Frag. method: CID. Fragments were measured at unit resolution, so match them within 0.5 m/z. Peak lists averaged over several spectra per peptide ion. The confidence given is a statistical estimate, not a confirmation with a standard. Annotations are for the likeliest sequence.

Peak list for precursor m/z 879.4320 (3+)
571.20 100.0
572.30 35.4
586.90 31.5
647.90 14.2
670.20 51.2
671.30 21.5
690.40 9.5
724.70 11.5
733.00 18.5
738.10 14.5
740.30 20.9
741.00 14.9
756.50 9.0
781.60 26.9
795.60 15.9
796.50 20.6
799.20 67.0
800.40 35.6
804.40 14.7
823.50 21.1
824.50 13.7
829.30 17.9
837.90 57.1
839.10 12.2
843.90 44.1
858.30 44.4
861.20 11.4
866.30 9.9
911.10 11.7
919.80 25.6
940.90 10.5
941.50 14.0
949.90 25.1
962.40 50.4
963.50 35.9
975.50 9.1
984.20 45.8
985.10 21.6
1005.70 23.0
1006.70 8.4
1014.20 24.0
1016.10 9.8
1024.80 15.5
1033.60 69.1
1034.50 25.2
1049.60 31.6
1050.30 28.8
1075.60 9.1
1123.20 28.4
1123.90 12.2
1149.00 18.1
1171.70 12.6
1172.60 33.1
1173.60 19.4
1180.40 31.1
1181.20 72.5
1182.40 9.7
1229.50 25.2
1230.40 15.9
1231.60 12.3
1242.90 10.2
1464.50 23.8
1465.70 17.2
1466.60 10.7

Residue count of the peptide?
A total of 22 residues.

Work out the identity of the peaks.
571.20 y5; 670.20 y6 +V; 799.20 y7 +E; 962.40 y8 +Y; 1075.60 y9 +L; 1172.60 y10 +P; 586.90 y10++; 1229.50 y11 +G; 740.30 y13++ +HL; 804.40 y14++ +Q; 949.90 y16++ +QY; 1014.20 y17++ +Q; 1049.60 y18++ +A; 1123.20 y19++ +M(+15.99); 1180.40 y20++ +D; 738.10 b6; 866.30 b7 +Q; 647.90 b10++ +YQH; 1464.50 b12 +LG; 733.00 b12++; 837.90 b14++ +PL; 919.80 b15++ +Y; 984.20 b16++ +E; 1033.60 b17++ +V; 572.30 y5 iso1; 671.30 y6 iso1; 963.50 y8 iso1; 1173.60 y10 iso1; 1230.40 y11 iso1; 1465.70 b12 iso1

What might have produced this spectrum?
#1 YLDM(+15.99)AQQYQHLGPLYEVPEGLR | 0.99

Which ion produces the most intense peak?
The identity of the m/z 571.20 peak is y5: the last 5 residues (PEGLR), charge 1+.

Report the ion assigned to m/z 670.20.
That's y6 at m/z 670.20, in other words the last 6 residues (VPEGLR), charge 1+.

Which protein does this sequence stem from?
Fatty acid oxidation complex subunit alpha (fadB, P21177), residues 683 to 704.

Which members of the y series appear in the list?
y5, y6, y7, y8, y9, y10, y11, y13, y14, y16, y17, y18, y19 and y20.